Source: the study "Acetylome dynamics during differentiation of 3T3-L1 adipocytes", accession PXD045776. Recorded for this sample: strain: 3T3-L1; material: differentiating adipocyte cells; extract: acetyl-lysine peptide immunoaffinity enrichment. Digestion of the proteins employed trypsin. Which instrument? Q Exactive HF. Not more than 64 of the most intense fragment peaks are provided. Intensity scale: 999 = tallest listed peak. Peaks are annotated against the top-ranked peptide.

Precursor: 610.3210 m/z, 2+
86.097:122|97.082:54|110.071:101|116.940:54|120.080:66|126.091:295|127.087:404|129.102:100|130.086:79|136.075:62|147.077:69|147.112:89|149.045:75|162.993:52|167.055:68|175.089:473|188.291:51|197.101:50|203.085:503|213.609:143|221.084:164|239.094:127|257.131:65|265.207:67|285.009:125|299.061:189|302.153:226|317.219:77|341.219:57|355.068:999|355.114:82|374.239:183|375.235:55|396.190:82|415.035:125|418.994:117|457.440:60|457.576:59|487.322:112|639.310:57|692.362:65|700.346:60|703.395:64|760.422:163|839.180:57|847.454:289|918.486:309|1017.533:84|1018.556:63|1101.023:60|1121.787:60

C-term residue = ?
That is lysine (K).

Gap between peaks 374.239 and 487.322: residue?
Here the gap is 113.083, a match for leucine or isoleucine (L/I) with its residue mass of 113.084.

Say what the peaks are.
y1 +K 147.11; y2 +K(ac) 317.22; y3 +G 374.24; y4 +L 487.32; y6 +SE 703.40; y7 +G 760.42; y8 +S 847.45; y9 +A 918.49; b2 +AM 203.09; b3 +V 302.15; y1-H2O 129.10; y1-NH3 130.09; a2 175.09; internal LGK(ac) 341.22; Imm-L/I 86.10; Imm-K(ac)-NH3 126.09

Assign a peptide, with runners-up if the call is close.
AMVASGSELGK(ac)K (confidence 99%)